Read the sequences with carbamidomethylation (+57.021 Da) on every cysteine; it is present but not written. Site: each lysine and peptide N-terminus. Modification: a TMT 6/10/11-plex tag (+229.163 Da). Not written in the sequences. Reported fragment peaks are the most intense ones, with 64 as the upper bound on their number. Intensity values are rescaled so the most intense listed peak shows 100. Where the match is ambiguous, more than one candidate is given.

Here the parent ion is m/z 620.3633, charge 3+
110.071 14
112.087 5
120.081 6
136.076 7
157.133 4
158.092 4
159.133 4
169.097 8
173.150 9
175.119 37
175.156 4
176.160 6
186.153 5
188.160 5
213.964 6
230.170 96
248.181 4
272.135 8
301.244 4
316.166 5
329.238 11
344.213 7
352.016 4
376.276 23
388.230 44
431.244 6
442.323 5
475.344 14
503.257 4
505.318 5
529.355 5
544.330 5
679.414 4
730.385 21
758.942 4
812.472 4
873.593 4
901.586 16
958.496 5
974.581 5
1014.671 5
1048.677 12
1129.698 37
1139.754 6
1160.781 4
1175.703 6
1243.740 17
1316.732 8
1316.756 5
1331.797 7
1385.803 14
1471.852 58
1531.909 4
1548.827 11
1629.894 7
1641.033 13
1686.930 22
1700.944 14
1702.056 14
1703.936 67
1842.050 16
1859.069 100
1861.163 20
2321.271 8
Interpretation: NSLKIDNLDVNR (almost certain, 99%)
Modified residues: only the fixed ones; Monoisotopic mass: 1858.0678 Da; Mass error: +0.1 ppm; Explained intensity: 53%; Backbone bonds with an ion: 10 of 11; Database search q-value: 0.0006; Source protein: PC4 and SFRS1-interacting protein (PSIP1, O75475); Organism: Homo sapiens; Observed mass: 1858.068 Da; Residues whose order the peaks leave open: V10-N11
Peaks accounted for: 175.12 = y1, 388.23 = y3, 503.26 = y4, 730.39 = y6, 958.50 = y8, 344.21 = b1, 431.24 = b2, 544.33 = b3, 901.59 = b4, 1014.67 = b5, 1129.70 = b6, 1243.74 = b7, 1471.85 = b9, 158.09 = y1-NH3, 272.14 = y2-NH3, 873.59 = a4, 1859.07 = precursor, 112.09 = imm(R-NH3), 230.17 = tag ion

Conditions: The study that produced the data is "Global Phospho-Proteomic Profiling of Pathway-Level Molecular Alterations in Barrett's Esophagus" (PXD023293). Species: Homo sapiens. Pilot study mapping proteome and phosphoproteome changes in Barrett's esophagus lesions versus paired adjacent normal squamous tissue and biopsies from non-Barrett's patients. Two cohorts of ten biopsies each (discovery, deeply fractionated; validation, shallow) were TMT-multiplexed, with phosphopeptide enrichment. Sample conditions: material: esophageal biopsy; multiplexed: Barrett's esophagus, paired adjacent normal and non-Barrett's control biopsies. Cleavage enzyme: trypsin. Instrument of acquisition: Q Exactive HF-X. The software merged each recognised isotope cluster into one peak at charge 1.